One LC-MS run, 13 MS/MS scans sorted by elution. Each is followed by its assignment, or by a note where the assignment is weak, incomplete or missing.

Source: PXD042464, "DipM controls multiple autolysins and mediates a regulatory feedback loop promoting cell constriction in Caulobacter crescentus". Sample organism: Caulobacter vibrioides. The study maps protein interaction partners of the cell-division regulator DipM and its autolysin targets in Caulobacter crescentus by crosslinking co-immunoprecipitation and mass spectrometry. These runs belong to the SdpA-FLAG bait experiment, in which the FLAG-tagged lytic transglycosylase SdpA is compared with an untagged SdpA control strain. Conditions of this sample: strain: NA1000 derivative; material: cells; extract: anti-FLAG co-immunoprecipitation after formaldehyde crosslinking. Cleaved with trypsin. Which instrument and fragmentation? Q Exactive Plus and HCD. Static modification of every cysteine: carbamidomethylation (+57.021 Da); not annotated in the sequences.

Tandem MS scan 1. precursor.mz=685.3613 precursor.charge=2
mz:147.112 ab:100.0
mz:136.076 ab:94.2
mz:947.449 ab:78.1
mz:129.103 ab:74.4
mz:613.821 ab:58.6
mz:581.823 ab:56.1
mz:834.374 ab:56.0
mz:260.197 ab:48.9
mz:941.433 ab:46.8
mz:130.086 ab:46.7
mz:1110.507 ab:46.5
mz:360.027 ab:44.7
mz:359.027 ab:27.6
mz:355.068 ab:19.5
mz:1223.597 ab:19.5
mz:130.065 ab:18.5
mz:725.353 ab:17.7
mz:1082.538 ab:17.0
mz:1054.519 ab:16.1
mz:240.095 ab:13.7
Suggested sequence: FREQGSEIYLK, 90%
Elemental formula: C62H96N16O19 | Bonds covered: 4 of 10 | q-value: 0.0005 | Order not fixed by the main ion series: F1-E7
Interpreted peaks: 129.103 (y1-H2O), 130.086 (y1-NH3), 136.076 (Imm-Y), 147.112 (y1), 260.197 (y2), 834.374 (b7), 947.449 (b8), 1110.507 (b9), 1223.597 (b10)

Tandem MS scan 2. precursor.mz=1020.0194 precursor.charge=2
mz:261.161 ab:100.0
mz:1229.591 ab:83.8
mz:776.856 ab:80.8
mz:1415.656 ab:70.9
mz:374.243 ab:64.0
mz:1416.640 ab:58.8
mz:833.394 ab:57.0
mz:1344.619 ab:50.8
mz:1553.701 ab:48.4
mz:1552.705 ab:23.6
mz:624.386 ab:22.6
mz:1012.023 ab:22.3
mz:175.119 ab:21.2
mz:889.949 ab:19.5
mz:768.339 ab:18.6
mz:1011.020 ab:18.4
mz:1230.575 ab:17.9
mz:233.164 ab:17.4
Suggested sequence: IFILHADHEQNASTSTVR, 90%
Elemental formula: C88H139N27O29 | Bonds covered: 7 of 17 | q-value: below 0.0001 | Order not fixed by the main ion series: I1-F2, H8-V17
Interpreted peaks: 175.119 (y1), 233.164 (a2), 261.161 (b2), 374.243 (b3), 624.386 (b5), 768.339 (y14-NH3++), 776.856 (y14++), 833.394 (y15++), 889.949 (y16++), 1011.020 (precursor-H2O++), 1229.591 (y11), 1344.619 (y12), 1415.656 (y13), 1552.705 (y14)

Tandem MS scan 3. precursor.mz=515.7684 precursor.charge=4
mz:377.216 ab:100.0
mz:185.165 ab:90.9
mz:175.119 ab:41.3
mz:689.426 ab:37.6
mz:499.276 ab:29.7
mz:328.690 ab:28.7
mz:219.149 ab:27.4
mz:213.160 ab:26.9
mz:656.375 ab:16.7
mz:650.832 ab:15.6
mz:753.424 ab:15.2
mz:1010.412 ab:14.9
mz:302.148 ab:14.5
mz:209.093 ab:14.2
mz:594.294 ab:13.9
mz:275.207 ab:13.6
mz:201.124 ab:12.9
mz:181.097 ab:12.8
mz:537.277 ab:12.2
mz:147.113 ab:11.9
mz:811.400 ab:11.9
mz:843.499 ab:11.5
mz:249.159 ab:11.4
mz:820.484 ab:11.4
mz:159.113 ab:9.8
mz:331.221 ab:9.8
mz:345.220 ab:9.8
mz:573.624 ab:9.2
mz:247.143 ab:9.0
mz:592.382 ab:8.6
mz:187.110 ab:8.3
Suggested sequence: IVEPDETARNDMPGFIKK, 90%
Elemental formula: C90H146N24O29S | Bonds covered: 8 of 17 | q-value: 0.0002 | Order not fixed by the main ion series: I1-V2, D5-D11, G14-I16
Interpreted peaks: 147.113 (y1), 185.165 (a2), 213.160 (b2), 275.207 (y2), 302.148 (int(PGF)), 345.220 (y6++), 573.624 (y15+++), 592.382 (y5), 689.426 (y6), 811.400 (y14++), 820.484 (y7)

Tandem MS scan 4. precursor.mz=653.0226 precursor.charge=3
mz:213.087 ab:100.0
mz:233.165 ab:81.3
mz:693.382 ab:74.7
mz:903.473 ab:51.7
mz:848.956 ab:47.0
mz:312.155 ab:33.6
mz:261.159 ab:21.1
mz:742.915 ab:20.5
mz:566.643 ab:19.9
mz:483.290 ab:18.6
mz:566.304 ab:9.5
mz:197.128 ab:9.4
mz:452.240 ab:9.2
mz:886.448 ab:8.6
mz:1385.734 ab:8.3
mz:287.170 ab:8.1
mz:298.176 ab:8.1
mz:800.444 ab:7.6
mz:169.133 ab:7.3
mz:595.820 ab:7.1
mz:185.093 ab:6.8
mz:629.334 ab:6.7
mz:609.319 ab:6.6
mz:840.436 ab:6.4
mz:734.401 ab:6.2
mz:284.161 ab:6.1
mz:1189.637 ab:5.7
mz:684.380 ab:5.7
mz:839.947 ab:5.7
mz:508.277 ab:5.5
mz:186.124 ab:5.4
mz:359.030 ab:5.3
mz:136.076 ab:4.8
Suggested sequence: IFPDVPVTGKPAEVRM[Oxidation]GK, 90%
Elemental formula: C88H145N23O25S | Bonds covered: 5 of 17 | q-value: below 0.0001 | Order not fixed by the main ion series: I1-F2, P3-D4, P6-V7, T8-K10, P11-K18
Interpreted peaks: 169.133 (int(VP-CO)), 185.093 (int(PD-CO)), 186.124 (y2-H2O), 197.128 (int(VP)), 213.087 (int(PD)), 233.165 (a2), 261.159 (b2), 287.170 (y3-CH4SO), 298.176 (int(PVT)), 312.155 (int(PDV)), 452.240 (y8++), 483.290 (int(PVTGK)), 508.277 (int(PDVPV)), 566.304 (y16+++), 684.380 (y13-H2O++), 693.382 (y13++), 734.401 (y14-NH3++), 742.915 (y14++), 839.947 (y16-H2O++), 840.436 (y16-NH3++), 848.956 (y16++), 886.448 (y8-NH3), 903.473 (y8), 1189.637 (y11)

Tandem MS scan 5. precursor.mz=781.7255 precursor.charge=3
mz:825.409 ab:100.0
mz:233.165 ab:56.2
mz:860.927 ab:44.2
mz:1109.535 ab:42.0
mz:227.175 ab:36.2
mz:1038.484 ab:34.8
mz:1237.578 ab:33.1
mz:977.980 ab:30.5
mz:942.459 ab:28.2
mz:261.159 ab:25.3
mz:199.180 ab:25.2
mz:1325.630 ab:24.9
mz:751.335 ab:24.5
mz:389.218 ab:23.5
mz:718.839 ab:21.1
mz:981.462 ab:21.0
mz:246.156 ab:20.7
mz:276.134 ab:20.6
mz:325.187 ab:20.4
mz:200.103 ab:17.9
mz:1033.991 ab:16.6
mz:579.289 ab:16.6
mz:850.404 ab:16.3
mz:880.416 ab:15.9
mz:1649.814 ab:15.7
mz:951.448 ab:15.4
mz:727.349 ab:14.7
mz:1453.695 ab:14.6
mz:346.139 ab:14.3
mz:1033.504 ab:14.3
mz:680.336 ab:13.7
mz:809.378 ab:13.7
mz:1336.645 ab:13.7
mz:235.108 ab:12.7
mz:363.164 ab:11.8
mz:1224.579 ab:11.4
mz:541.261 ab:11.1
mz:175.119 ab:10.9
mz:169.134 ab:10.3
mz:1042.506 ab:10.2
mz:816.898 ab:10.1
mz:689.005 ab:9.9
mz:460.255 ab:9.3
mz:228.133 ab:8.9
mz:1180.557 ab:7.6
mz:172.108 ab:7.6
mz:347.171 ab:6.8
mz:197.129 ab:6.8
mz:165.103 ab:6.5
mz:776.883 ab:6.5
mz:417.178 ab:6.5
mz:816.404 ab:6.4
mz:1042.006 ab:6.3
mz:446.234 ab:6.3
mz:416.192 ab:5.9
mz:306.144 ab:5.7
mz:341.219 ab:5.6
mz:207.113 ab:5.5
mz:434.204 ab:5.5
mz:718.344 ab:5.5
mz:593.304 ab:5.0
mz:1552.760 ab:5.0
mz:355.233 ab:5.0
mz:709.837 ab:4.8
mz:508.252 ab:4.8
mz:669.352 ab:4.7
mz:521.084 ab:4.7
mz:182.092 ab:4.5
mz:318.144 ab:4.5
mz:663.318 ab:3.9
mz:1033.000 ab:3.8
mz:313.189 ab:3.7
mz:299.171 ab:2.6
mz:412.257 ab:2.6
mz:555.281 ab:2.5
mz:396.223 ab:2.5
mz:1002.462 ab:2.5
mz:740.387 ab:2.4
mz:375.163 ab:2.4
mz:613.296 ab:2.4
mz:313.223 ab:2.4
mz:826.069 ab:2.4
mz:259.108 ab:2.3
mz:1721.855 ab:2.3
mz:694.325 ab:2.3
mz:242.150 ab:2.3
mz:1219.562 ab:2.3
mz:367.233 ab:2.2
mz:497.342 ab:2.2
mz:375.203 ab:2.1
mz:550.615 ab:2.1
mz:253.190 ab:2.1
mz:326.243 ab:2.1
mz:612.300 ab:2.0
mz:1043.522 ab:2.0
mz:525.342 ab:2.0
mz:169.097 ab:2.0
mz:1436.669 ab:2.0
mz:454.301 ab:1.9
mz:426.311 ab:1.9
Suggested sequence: LFQAYAPVQTDKTAESFAEAR, 99%
Elemental formula: C105H159N27O34 | Bonds covered: 18 of 20 | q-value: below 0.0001 | Order not fixed by the main ion series: L1-F2, A18-E19
Interpreted peaks: 169.097 (int(AP)), 169.134 (int(PV-CO)), 172.108 (int(QA-CO)), 175.119 (y1), 197.129 (int(PV)), 200.103 (int(QA)), 207.113 (int(AY-CO)), 228.133 (int(VQ)), 233.165 (a2), 235.108 (int(AY)), 246.156 (y2), 261.159 (b2), 276.134 (int(FQ)), 306.144 (int(AYA)), 325.187 (int(PVQ)), 347.171 (int(FQA)), 363.164 (int(QAY)), 389.218 (b3), 396.223 (int(APVQ)), 434.204 (int(QAYA)), 446.234 (y4), 460.255 (b4), 541.261 (int(PVQTD)), 555.281 (y10++), 593.304 (y5), 663.318 (y12++), 669.352 (int(PVQTDK)), 680.336 (y6), 718.344 (y13-H2O++), 718.839 (y13-NH3++), 727.349 (y13++), 776.883 (y14++), 809.378 (y7), 816.404 (y15-H2O++), 816.898 (y15-NH3++), 825.409 (y15++), 860.927 (y16++), 880.416 (y8), 942.459 (y17++), 977.980 (y18++), 981.462 (y9), 1033.000 (y19-H2O++), 1042.006 (y19++), 1042.506 (y19++ M+1), 1224.579 (y11), 1325.630 (y12), 1436.669 (y13-NH3), 1453.695 (y13), 1552.760 (y14), 1649.814 (y15)
Probably mixed in: LLVGAASTVGDAGFER [z=2] - 227.175 (b2), 326.243 (b3), 454.301 (b5), 508.252 (y4), 525.342 (b6), 579.289 (y5), 751.335 (y7), 850.404 (y8), 951.448 (y9), 1038.484 (y10), 1180.557 (y12), 1237.578 (y13), 1336.645 (y14)

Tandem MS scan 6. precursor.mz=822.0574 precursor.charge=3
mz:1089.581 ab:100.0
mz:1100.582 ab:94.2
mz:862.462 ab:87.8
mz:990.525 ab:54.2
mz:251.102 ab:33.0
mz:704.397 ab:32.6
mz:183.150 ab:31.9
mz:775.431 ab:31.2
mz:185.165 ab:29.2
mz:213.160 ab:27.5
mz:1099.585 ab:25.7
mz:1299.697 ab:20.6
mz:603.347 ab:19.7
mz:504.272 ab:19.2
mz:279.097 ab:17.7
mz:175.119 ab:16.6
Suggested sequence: DYSNDGGGTPSNPIVQSATVTVER, 90%
Elemental formula: C102H162N30O41 | Bonds covered: 9 of 23 | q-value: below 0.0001 | Order not fixed by the main ion series: D1-Y2, S3-I14, T21-E23
Interpreted peaks: 175.119 (y1), 185.165 (int(IV-CO)), 213.160 (int(IV)), 251.102 (a2), 279.097 (b2), 504.272 (y4), 603.347 (y5), 704.397 (y6), 775.431 (y7), 862.462 (y8), 990.525 (y9), 1089.581 (y10)

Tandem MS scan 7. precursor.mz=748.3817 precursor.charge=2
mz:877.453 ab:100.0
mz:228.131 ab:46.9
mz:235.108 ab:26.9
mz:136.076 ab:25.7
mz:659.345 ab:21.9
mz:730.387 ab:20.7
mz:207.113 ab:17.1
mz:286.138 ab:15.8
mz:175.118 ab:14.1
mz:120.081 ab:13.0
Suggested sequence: AYVDAVFAAAPSTGR, 90%
Elemental formula: C67H102N18O21 | Bonds covered: 5 of 14 | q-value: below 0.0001 | Order not fixed by the main ion series: A1-Y2, V3-V6, A9-G14
Interpreted peaks: 120.081 (Imm-F), 136.076 (Imm-Y), 175.118 (y1), 207.113 (a2), 235.108 (b2), 286.138 (int(VDA)), 659.345 (y7), 730.387 (y8), 877.453 (y9)

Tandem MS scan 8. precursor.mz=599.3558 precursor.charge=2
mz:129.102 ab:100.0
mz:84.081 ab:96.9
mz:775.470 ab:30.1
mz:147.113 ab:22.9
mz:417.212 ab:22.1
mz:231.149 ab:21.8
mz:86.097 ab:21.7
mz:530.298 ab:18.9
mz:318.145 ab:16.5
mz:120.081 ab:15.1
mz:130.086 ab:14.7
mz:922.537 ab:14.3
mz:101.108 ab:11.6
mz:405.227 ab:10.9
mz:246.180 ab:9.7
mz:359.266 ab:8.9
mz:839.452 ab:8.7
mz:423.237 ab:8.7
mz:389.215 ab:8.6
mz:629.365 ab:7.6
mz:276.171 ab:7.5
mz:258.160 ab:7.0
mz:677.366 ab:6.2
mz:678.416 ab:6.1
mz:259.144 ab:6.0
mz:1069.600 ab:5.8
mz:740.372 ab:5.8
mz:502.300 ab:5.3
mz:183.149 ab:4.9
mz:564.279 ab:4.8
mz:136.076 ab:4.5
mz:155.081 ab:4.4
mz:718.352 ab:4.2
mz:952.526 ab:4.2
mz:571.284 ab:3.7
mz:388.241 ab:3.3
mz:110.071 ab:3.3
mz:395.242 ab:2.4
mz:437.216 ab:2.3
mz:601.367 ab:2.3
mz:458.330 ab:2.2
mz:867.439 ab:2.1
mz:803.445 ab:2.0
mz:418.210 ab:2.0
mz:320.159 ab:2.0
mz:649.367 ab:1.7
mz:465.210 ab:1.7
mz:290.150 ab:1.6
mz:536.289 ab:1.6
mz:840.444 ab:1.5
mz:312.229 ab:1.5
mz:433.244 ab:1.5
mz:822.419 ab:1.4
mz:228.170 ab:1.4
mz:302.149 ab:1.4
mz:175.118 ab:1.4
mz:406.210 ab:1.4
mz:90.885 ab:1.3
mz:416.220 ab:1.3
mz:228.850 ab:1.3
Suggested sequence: KFFPGYVLVK, 99%
Elemental formula: C62H92N12O12 | Bonds covered: 8 of 9 | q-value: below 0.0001 | Order not fixed by the main ion series: G5-Y6
Interpreted peaks: 84.081 (Imm-K-NH3), 86.097 (Imm-L/I), 101.108 (a1), 120.081 (Imm-F), 129.102 (y1-H2O), 130.086 (y1-NH3), 136.076 (Imm-Y), 147.113 (y1), 228.170 (y2-H2O), 246.180 (y2), 258.160 (b2-H2O), 259.144 (b2-NH3), 276.171 (b2), 302.149 (int(FPG)), 312.229 (int(VLV)), 318.145 (int(PGY)), 320.159 (int(GYV)), 359.266 (y3), 388.241 (y7++), 395.242 (a3), 405.227 (b3-H2O), 406.210 (b3-NH3), 417.212 (int(PGYV)), 423.237 (b3), 433.244 (int(GYVL)), 458.330 (y4), 465.210 (int(FPGY)), 530.298 (int(PGYVL)), 629.365 (int(PGYVLV)), 678.416 (y6), 740.372 (b6), 775.470 (y7), 822.419 (b7-NH3), 839.452 (b7), 922.537 (y8), 952.526 (b8), 1069.600 (y9)

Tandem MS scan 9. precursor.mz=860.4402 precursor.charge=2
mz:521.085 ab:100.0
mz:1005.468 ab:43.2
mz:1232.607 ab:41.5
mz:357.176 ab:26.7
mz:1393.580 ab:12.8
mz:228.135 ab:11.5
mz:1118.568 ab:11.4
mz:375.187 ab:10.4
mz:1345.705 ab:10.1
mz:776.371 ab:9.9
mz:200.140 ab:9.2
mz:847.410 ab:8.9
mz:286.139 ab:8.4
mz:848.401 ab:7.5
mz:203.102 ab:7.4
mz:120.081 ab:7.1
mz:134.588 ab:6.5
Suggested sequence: TTTAINLGTALAACGER, 90%
Elemental formula: C70H122N22O26S | Bonds covered: 7 of 16 | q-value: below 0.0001 | Order not fixed by the main ion series: T3-A4, G8-T9, L11-R17
Interpreted peaks: 200.140 (int(IN-CO)), 203.102 (b2), 228.135 (int(IN)), 286.139 (b3-H2O), 357.176 (b4-H2O), 375.187 (b4), 776.371 (y7), 847.410 (y8), 1005.468 (y10), 1118.568 (y11), 1232.607 (y12), 1345.705 (y13)

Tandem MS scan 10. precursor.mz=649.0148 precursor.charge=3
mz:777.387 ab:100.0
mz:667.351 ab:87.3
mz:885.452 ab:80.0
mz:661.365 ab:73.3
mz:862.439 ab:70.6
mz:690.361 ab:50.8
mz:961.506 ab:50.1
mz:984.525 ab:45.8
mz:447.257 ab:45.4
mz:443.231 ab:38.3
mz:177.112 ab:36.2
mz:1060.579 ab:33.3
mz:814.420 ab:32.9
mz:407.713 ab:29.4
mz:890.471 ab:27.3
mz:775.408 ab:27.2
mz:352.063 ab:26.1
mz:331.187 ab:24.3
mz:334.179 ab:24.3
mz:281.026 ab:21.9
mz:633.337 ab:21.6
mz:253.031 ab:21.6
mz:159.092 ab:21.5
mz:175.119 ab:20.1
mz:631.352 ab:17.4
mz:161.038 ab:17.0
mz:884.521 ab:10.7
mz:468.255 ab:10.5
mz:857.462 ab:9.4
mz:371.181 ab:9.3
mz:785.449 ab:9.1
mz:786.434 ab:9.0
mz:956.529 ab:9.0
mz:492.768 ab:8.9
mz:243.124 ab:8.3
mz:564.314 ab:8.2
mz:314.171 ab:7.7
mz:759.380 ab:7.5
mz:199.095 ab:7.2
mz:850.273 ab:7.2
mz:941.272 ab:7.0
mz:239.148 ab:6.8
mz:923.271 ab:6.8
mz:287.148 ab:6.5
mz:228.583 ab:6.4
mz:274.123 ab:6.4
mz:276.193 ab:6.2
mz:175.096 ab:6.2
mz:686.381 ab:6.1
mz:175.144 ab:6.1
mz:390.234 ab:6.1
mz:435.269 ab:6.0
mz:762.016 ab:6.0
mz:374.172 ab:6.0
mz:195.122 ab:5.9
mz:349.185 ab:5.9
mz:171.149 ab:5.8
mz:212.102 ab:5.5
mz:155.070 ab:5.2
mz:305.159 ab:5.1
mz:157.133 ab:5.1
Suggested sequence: VRPDAQFAVVSNPEFLR, 99%
Elemental formula: C88H137N25O25 | Bonds covered: 11 of 16 | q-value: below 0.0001 | Order not fixed by the main ion series: V1-D4, A5-Q6, F15-L16
Interpreted peaks: 175.119 (y1), 212.102 (int(NP)), 239.148 (b2-NH3), 331.187 (y5++), 334.179 (b6++), 374.172 (int(PEF)), 407.713 (b7++), 435.269 (y3), 443.231 (b8++), 468.255 (b4), 492.768 (b9++), 564.314 (y4), 661.365 (y5), 667.351 (b6), 775.408 (y6), 814.420 (b7), 857.462 (a8), 862.439 (y7), 885.452 (b8), 956.529 (a9), 961.506 (y8), 984.525 (b9), 1060.579 (y9)

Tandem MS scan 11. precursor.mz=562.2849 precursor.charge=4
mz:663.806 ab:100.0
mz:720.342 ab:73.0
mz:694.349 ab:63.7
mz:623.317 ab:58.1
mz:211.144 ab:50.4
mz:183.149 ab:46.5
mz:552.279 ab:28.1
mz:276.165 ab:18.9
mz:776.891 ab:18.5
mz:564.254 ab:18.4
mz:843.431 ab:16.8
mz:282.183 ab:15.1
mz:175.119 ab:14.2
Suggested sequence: VDREDRSPGDGAALLAAFETR, 90%
Elemental formula: C94H152N30O34 | Bonds covered: 8 of 20 | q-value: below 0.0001 | Order not fixed by the main ion series: V1-D10, G11-A13, F18-E19
Interpreted peaks: 175.119 (y1), 276.165 (y2), 552.279 (y4), 564.254 (b10++), 623.317 (y5), 663.806 (b13++), 694.349 (y6), 720.342 (b14++), 776.891 (b15++)

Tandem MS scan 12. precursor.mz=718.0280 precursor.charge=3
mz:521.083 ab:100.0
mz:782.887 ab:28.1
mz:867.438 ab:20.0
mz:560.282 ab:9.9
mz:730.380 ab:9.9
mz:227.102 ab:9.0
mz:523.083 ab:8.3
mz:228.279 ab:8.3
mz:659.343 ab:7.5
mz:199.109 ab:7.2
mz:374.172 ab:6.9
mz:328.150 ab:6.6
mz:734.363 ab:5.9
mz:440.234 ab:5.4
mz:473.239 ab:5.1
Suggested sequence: TPEFLPLSDDAVHAVSGPSGR, 90%
Elemental formula: C94H146N26O32 | Bonds covered: 9 of 20 | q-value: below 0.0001 | Order not fixed by the main ion series: T1-P2, F4-L5, L7-V12, G17-R21
Interpreted peaks: 199.109 (b2), 227.102 (int(PE)), 328.150 (b3), 374.172 (int(PEF)), 473.239 (y5), 560.282 (y6), 659.343 (y7), 730.380 (y8), 734.363 (y15++), 782.887 (y16++), 867.438 (y9)

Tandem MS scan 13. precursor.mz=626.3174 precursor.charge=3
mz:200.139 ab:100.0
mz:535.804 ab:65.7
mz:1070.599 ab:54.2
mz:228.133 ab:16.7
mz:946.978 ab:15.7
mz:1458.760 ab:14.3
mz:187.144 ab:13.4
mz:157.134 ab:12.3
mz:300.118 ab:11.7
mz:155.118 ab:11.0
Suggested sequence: NLFDTTDPEIEKLWR, 60%
Interpreted peaks: 200.139 (a2), 228.133 (b2), 535.804 (y8++), 1070.599 (y8)